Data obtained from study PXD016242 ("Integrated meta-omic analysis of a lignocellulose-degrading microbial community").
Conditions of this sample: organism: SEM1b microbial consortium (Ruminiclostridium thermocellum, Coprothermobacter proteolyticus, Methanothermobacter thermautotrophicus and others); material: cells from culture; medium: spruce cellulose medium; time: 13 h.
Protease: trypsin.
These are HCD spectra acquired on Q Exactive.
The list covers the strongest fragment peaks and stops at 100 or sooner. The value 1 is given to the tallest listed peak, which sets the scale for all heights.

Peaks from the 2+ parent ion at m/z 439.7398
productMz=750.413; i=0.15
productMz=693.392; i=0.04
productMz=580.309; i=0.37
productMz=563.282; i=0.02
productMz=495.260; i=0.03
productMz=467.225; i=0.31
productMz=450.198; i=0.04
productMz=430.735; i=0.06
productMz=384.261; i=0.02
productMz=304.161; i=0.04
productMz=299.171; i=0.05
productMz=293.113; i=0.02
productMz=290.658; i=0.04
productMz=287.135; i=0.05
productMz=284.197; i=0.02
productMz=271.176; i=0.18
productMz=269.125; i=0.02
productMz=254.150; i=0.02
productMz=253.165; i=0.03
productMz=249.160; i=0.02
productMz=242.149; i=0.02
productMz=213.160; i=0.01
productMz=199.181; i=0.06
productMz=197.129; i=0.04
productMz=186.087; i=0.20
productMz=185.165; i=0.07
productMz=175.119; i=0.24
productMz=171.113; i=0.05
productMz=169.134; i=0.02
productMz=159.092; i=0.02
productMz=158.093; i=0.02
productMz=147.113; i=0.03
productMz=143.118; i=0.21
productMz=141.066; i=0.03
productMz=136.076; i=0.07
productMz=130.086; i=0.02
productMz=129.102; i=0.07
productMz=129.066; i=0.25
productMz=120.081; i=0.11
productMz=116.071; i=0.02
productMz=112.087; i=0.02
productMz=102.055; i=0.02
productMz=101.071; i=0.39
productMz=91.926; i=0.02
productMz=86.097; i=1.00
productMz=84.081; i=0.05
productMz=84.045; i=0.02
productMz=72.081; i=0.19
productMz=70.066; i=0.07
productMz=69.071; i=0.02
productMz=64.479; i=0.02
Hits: {"GAGLIYER": "high, 99%"}
Mods: none; Calculated monoisotopic mass: 877.4658 Da; Mass error: -0.8 ppm; Intensity explained: 80%; Cleavages seen: 6 of 7; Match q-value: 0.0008; Organism: Thermoclostridium stercorarium; Observed mass: 877.465 Da
Explained peaks: immonium L/I 86.097, a2 101.071, y4 580.309, y3 467.225, b2 129.066, y1 175.119, GL-28 internal 143.118, b3 186.087, a4 271.176, y6 750.413, immonium Y 136.076, parent-18^2+ 430.735, y2-17 287.135, b4 299.171, GL internal 171.113, y2 304.161, y3-17 450.198, y4^2+ 290.658, y5 693.392, YE internal 293.113, immonium E 102.055, immonium E-18 84.045, a3 158.093, immonium R-17 112.087, AGL internal 242.149, GLI internal 284.197, y4-17 563.282